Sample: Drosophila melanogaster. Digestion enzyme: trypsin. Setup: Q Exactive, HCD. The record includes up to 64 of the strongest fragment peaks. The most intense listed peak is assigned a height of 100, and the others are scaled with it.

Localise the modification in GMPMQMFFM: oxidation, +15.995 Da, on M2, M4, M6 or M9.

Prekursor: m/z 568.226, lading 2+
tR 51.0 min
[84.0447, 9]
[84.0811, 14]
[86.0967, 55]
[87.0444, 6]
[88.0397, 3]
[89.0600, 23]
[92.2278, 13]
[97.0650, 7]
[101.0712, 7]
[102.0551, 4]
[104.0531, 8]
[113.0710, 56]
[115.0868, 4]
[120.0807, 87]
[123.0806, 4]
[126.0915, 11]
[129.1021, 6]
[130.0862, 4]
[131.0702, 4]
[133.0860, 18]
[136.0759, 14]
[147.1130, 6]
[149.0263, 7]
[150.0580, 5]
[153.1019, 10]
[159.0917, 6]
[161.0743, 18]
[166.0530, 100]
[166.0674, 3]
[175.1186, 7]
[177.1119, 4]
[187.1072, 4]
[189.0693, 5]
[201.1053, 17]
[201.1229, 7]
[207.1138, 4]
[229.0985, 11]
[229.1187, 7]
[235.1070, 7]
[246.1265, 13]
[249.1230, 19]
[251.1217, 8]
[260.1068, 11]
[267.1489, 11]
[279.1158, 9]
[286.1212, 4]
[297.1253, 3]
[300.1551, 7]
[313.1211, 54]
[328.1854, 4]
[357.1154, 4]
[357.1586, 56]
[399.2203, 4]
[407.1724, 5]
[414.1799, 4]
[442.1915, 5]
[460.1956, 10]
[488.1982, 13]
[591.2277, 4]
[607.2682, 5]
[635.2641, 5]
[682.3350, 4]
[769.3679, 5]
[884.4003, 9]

The modification lies on M9, hence GMPMQMFFM(ox). With the modification on M9 there is a fit to y1+ at 166.0530 and y2+ at 313.1211; with it on M6 there is not. Localization to M9 is in line with y1+ at 166.0530, y2+ at 313.1211 and y4+ at 591.2277; localization to M4 is not. ion(s): y1+ at 166.0530, b2+ at 189.0693 and y2+ at 313.1211 | fits: M9 | does not fit: M2.

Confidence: very high
Peaks accounted for: {"84.04": "immonium Q-NH3", "101.07": "immonium Q", "102.06": "y1-CH4SO+", "104.05": "immonium M", "120.08": "immonium F", "161.07": "a2+", "166.05": "y1+", "189.07": "b2+", "249.12": "y2-CH4SO+", "286.12": "b3+", "313.12": "y2+", "357.16": "int. PMQ", "407.17": "int. QMF", "488.20": "int. MPMQ", "591.23": "y4+", "635.26": "int. PMQMF"}